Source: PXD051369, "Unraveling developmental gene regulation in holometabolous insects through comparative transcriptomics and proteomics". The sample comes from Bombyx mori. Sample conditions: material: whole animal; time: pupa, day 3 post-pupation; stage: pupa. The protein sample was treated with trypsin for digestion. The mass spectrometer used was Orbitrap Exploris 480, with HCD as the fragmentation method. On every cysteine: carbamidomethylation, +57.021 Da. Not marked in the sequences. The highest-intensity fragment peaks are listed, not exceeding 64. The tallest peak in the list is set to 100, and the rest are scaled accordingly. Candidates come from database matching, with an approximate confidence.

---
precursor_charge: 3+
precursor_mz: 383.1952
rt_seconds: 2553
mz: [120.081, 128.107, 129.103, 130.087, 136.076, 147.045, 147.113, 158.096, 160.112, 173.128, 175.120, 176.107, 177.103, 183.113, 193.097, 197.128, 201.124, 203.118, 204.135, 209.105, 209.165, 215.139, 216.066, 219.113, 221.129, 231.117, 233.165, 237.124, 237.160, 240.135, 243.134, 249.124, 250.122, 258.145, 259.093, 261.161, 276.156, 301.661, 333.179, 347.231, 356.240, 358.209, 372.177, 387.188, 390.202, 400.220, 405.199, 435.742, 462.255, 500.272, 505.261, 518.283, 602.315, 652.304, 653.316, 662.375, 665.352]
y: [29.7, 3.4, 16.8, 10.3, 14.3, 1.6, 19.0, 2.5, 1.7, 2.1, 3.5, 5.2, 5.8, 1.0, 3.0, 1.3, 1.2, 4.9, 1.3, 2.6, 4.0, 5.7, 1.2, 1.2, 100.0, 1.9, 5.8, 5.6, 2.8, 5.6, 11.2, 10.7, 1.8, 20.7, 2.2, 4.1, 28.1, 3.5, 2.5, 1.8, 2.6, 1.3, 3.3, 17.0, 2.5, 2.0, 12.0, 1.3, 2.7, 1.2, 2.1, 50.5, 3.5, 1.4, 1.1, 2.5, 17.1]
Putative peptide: NYAHSLDSIK (probable)
Chemical formula: C50H78N14O17 | Matched intensity: 15% | Cleavages seen: 6 of 9 | Observed mass: 1146.564 Da | Residues the ladder does not order: N1-Y2, S5-L6, S8-I9
Assigned peaks:
129.103 → y1-H2O
130.087 → y1-NH3
136.076 → immonium Y
147.113 → y1
250.122 → a2
347.231 → y3
400.220 → y7^2
435.742 → y8^2
462.255 → y4
662.375 → y6